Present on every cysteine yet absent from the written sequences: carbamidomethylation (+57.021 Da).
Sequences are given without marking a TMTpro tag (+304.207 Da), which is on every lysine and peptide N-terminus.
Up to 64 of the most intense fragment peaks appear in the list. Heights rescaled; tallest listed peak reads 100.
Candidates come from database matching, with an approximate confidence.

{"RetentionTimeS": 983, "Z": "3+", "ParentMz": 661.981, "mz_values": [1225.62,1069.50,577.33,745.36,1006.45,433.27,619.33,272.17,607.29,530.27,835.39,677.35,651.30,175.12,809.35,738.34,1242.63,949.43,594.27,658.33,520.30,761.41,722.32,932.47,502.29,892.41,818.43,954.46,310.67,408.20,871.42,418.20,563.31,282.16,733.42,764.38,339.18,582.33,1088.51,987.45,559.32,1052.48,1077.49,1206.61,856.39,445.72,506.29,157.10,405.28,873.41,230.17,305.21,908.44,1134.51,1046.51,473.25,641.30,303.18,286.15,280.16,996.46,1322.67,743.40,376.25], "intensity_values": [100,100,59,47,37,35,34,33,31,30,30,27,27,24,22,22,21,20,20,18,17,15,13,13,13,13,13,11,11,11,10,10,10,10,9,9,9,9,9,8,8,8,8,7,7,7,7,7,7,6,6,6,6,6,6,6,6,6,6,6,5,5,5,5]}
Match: GSNNSAEGAGLTDNGCR [more likely than not]
Neutral mass: 1982.921 Da
Annotated peaks: {"175.12": "y1+", "305.21": "intact tag", "563.31": "b3+", "677.35": "b4+", "764.38": "b5+"}

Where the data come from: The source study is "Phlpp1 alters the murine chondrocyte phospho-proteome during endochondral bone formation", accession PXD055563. organism=Mus musculus. Sample conditions: material: chondrocytes; extract: total protein (unenriched); fraction: 02. enzyme=trypsin. The mass spectrometer used for acquisition was Orbitrap Fusion Lumos.